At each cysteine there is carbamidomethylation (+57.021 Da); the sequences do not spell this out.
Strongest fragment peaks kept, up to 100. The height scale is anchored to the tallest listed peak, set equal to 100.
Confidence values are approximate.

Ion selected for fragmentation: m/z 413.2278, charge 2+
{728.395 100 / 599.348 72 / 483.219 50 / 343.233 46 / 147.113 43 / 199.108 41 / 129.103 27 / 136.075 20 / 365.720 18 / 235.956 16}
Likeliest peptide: PEGQAPVK
Match probability: 99%
Chemical formula: C36H60N10O12
Explained intensity: 87%
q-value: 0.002
Organism: Homo sapiens
Termini: one end was not made by the enzyme
Order not fixed by the main ion series: G3-A5, P6-V7
Assignments: {"147.11": "y1", "343.23": "y3", "599.35": "y6", "728.40": "y7", "483.22": "b5", "129.10": "y1-18", "199.11": "a2"}

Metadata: The sample is from Homo sapiens. Conditioned media (48 h supplement-free culture or L-PRF), 3 kDa ultrafiltration, BCA assay, 10 µg protein trypsin digested; 0.5 µg peptides on Ultimate 3000 nano-LC with Orbitrap Exploris 480, label-free quantitation. Sample details: material: L-PRF conditioned medium; extract: conditioned medium, 3 kDa ultrafiltration. Peptides were produced with trypsin as the protease. Fragmentation mode: HCD.